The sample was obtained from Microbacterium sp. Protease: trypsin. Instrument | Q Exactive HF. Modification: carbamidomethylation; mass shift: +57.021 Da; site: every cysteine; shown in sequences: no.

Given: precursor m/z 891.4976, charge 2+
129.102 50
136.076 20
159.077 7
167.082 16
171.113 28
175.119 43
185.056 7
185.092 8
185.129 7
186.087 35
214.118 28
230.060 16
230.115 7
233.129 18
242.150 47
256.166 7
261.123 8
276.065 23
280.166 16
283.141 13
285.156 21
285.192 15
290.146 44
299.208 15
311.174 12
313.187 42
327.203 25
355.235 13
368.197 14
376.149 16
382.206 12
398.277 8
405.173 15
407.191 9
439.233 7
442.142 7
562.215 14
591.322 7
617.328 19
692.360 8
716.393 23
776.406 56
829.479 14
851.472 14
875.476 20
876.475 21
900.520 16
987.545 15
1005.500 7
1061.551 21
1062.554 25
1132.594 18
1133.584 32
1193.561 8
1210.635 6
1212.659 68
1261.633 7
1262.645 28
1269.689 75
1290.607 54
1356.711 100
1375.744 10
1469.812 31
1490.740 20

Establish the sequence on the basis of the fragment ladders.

From precursor m/z 891.4976 and charge 2+, the neutral mass comes to 1780.981 Da.

y ions in order from the C-terminus, measured from water plus a proton (19.018):
y1 175.119: +156.101 = R
y2 290.146: +115.027 = D
y3 405.173: +115.027 = D
y5 617.328: +212.155 = a gap that could be L/I + V
y6 716.393: +99.065 = V
y7 829.479: +113.086 = L/I
y8 900.520: +71.041 = A
y9 987.545: +87.025 = S
y11 1212.659: +225.114 = a gap that could be P + Q
y12 1269.689: +57.030 = G
y13 1356.711: +87.022 = S
Intact peptide (MH+) less the final y ion: 425.28 = unidentified residues

b ladder, read from the N-terminal end, beginning with a proton (1.007):
b2 171.113: +170.106 = a gap that could be A + V, or G + L/I
b3 242.150: +71.037 = A
b4 313.187: +71.037 = A

b 313.187 plus y 1356.711 differs from the neutral mass plus two protons by 113.10 = L/I

That gives <170.106>AALSG<225.114>SALV<212.155>DDR; these steps do not settle the rest. Mass does not tell L from I, so L stands for either.

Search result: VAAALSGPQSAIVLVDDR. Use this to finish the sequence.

170.106 = VA (calculated 170.106)
225.114 = PQ (calculated 225.111)
212.155 = LV (calculated 212.152)
Its calculated mass is 1780.968 Da, and the precursor gives 1780.981.

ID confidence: very likely
Fragment assignments:
1356.711 y13
1269.689 y12
1212.659 y11
242.150 b3
290.146 y2
175.119 y1
313.187 b4
214.118 internal-AAA
171.113 b2
327.203 internal-AAAL
716.393 y6
617.328 y5
900.520 y8
285.192 a4
405.173 y3
987.545 y9
829.479 y7
283.141 internal-GPQ
256.166 internal-AAL
159.077 internal-SA
185.129 internal-AL